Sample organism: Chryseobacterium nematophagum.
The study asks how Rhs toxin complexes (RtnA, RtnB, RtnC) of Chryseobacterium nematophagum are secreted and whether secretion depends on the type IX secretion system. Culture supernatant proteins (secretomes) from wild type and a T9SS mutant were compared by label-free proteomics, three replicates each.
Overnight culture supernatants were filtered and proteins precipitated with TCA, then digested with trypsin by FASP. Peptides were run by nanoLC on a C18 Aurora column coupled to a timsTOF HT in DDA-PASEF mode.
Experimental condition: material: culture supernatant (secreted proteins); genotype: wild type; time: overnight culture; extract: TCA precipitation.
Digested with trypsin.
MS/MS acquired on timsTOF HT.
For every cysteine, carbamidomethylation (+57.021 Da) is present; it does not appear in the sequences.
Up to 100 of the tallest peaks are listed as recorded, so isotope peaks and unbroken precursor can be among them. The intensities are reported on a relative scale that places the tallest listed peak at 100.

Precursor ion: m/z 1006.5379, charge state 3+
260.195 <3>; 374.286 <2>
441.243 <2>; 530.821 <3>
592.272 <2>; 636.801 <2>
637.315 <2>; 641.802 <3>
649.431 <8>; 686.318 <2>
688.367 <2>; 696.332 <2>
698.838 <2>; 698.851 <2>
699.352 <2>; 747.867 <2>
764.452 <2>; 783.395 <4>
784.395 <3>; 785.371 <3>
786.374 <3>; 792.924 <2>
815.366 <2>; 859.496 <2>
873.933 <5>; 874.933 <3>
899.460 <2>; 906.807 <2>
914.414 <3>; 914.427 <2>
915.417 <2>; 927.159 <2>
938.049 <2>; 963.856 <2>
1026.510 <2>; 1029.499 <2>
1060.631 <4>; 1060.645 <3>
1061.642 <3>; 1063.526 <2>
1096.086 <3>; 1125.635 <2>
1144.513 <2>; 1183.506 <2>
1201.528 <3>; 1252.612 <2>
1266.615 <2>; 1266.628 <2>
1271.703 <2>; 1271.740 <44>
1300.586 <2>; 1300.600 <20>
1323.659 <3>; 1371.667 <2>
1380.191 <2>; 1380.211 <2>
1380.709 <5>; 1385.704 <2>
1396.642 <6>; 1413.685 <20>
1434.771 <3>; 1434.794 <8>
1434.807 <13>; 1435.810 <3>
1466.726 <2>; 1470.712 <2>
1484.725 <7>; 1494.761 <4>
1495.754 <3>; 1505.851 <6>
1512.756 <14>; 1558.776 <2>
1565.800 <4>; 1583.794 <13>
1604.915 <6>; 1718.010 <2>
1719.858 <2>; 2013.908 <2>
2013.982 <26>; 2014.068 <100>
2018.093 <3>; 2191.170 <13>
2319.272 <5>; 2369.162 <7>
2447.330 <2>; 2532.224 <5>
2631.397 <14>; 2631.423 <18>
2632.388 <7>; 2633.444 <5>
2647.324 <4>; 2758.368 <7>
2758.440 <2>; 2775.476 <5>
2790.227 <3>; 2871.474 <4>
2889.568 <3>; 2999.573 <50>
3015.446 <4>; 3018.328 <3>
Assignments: y2 +IK at 260.195; y5 +YLI at 649.431; y6 +D at 764.452; y9 +PAK at 1060.645; y9²⁺ at 530.821; y11 +PN at 1271.740; y12 +Y at 1434.794; y13 +A at 1505.851; y14 +V at 1604.915; y15 +L at 1718.010; y15²⁺ at 859.496; y20 at 2191.170; y20²⁺ at 1096.086; y21 +K at 2319.272; y22 +Q at 2447.330; y24 +PS at 2631.397; y26 +GS at 2775.476; b10 at 1029.499; b11 +D at 1144.513; b12 +G at 1201.528; b13 +V at 1300.600; b14 +L at 1413.685; b15 +V at 1512.756; b16 +A at 1583.794; b17²⁺ +Y at 873.933; b21²⁺ at 1063.526; b23 +KD at 2369.162; b24 +Y at 2532.224; b24²⁺ at 1266.615; b26 +LI at 2758.368; b27 +I at 2871.474; y26-NH3 at 2758.440; b12-H2O at 1183.506; b12-H2O²⁺ at 592.272; b13-H2O²⁺ at 641.802; b14-NH3 at 1396.642; b14-NH3²⁺ at 698.838; b15-H2O at 1494.761; b15-H2O²⁺ at 747.867; b16-H2O at 1565.800; b16-H2O²⁺ at 783.395; internal-PSQK at 441.243; internal-PAKDYL at 688.367; y9 M+1 at 1061.642; y12 M+1 at 1435.810; b15-H2O M+1 at 1495.754; y24 M+1 at 2632.388
Interpretation: ELGSPSQKSDDGVLVAYPNPAKDYLIIK
Reliability: 99%
Modifications: none | Chemical formula: C136H217N33O44 | Theoretical neutral mass: 3016.5757 Da | Backbone bonds with an ion: 20 of 27 | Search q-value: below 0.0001 | Order taken from the database: E1-L2, G3-S4, P5-S6, S9-D10, P18-N19, P20-A21